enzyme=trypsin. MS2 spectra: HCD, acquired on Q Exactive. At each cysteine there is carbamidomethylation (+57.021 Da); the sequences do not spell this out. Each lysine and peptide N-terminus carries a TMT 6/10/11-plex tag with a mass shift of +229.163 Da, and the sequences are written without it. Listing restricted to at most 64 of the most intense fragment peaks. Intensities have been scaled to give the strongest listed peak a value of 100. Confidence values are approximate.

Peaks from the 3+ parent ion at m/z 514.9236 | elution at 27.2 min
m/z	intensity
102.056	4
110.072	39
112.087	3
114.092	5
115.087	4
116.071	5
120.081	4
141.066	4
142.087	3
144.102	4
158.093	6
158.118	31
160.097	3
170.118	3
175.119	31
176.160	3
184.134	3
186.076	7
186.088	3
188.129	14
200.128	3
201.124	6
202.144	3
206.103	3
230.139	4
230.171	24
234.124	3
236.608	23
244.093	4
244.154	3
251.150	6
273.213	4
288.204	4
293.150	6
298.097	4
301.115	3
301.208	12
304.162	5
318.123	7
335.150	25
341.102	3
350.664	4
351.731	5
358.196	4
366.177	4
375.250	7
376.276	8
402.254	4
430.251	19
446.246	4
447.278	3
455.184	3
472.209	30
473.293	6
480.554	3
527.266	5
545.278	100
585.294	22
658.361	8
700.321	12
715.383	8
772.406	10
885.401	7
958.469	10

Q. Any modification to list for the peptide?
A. No modification to report.

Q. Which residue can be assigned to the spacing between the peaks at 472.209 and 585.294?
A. The distance between the peaks is 113.085, which fits the residue mass of leucine or isoleucine (L/I), 113.084.

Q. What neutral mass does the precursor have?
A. 1541.749 Da; that is (m/z − 1.00728) times 3.

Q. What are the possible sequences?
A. {"AEDLGGADLHCR": "99%"}

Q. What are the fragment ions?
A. 175.119 = y1+, 335.150 = y2+, 472.209 = y3+, 236.608 = y3++, 585.294 = y4+, 293.150 = y4++, 700.321 = y5+, 350.664 = y5++, 885.401 = y8+, 301.208 = b1+, 430.251 = b2+, 545.278 = b3+, 658.361 = b4+, 715.383 = b5+, 772.406 = b6+, 958.469 = b8+, 158.093 = y1-NH3+, 318.123 = y2-NH3+, 455.184 = y3-NH3+, 527.266 = b3-H2O+, 273.213 = a1+, 402.254 = a2+, 186.088 = internal GGA, 244.093 = internal GAD, 251.150 = internal LH, 298.097 = internal HC, 301.115 = internal GGAD, 366.177 = internal DLH, 102.056 = imm E, 110.072 = imm H, 112.087 = imm R-NH3, 230.171 = tag ion

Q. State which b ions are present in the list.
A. b1, b2, b3, b4, b5, b6 and b8.

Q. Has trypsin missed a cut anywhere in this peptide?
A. Zero missed sites.

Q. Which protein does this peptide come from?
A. Methylcrotonoyl-CoA carboxylase beta chain, mitochondrial (Mccc2, Q3ULD5), residues 257 to 268.